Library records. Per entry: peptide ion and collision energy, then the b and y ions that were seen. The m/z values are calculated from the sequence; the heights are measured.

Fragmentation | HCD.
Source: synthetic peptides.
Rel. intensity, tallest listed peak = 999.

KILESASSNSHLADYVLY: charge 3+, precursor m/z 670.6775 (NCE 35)
pk 182.08 879 = y1+
pk 242.19 70 = b2+
pk 295.17 330 = y2+
pk 355.27 40 = b3+
pk 484.31 30 = b4+
pk 557.30 50 = y4+
pk 571.34 30 = b5+
pk 577.79 240 = b11++
pk 634.34 200 = b12++
pk 669.85 150 = b13++
pk 727.37 999 = b14++
pk 743.36 10 = y6+
pk 808.90 370 = b15++
pk 858.43 110 = b16++
pk 914.98 20 = b17++
pk 930.49 20 = b9+
pk 1017.52 30 = b10+
pk 1154.58 30 = b11+

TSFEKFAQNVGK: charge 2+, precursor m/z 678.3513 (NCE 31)
pk 147.11 370 = y1+
pk 189.09 290 = b2+
pk 204.13 999 = y2+
pk 303.20 260 = y3+
pk 336.16 90 = b3+
pk 417.25 280 = y4+
pk 446.26 180 = y8++
pk 465.20 280 = b4+
pk 510.78 100 = y9++
pk 545.30 180 = y5+
pk 584.31 609 = y10++
pk 593.29 60 = b5+
pk 616.34 639 = y6+
pk 627.83 350 = y11++
pk 740.36 290 = b6+
pk 763.41 989 = y7+
pk 811.40 180 = b7+
pk 891.50 669 = y8+
pk 939.46 220 = b8+
pk 1020.55 480 = y9+
pk 1053.50 230 = b9+
pk 1152.57 90 = b10+
pk 1167.62 160 = y10+

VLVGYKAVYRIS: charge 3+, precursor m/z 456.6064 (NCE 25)
pk 213.16 140 = b2+
pk 418.75 30 = y7++
pk 500.28 20 = y8++
pk 528.80 210 = y9++
pk 538.30 50 = y4+
pk 578.33 999 = y10++
pk 634.87 290 = y11++
pk 637.37 50 = y5+
pk 708.40 100 = y6+
pk 836.50 20 = y7+

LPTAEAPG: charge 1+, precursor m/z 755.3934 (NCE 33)
pk 173.09 640 = y2+
pk 211.14 307 = b2+
pk 244.13 205 = y3+
pk 312.19 359 = b3+
pk 373.17 154 = y4+
pk 383.23 346 = b4+
pk 512.27 909 = b5+
pk 583.31 999 = b6+
pk 642.31 77 = y7+

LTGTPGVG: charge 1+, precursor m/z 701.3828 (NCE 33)
pk 175.11 60 = y2+
pk 215.14 80 = b2+
pk 232.13 60 = y3+
pk 272.16 20 = b3+
pk 329.18 999 = y4+
pk 373.21 50 = b4+
pk 430.23 30 = y5+
pk 527.28 10 = b6+
pk 626.35 30 = b7+

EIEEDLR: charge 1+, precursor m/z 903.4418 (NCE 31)
pk 175.12 230 = y1+
pk 288.20 999 = y2+
pk 372.18 50 = b3+
pk 403.23 120 = y3+
pk 532.27 100 = y4+
pk 616.25 70 = b5+
pk 774.40 50 = y6+